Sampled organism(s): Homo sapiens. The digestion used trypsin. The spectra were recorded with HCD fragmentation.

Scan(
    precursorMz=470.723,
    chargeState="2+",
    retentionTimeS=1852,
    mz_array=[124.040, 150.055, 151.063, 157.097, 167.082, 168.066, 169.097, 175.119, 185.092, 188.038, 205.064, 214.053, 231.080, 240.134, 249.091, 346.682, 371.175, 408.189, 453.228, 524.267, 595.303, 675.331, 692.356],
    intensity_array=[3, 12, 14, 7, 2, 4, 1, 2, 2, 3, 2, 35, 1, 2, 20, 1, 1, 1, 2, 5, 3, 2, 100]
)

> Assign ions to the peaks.
175.119 y1+; 453.228 y3+; 524.267 y4+; 595.303 y5+; 692.356 y6+; 346.682 y6++; 249.091 b2+; 675.331 y6-NH3+; 185.092 b2-CH4SO+; 231.080 b2-H2O+; 169.097 internal PA; 240.134 internal PAA; 371.175 internal PAAM

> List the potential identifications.
TM(ox)PAAMFR
Conf.: 0.99

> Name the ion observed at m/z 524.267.
That peak, m/z 524.267, is y4+: the last 4 residues (AMFR), charge 1+.

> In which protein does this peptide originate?
Amyloid-beta A4 precursor protein-binding family A member 2 (APBA2, Q99767), residues 731 to 738.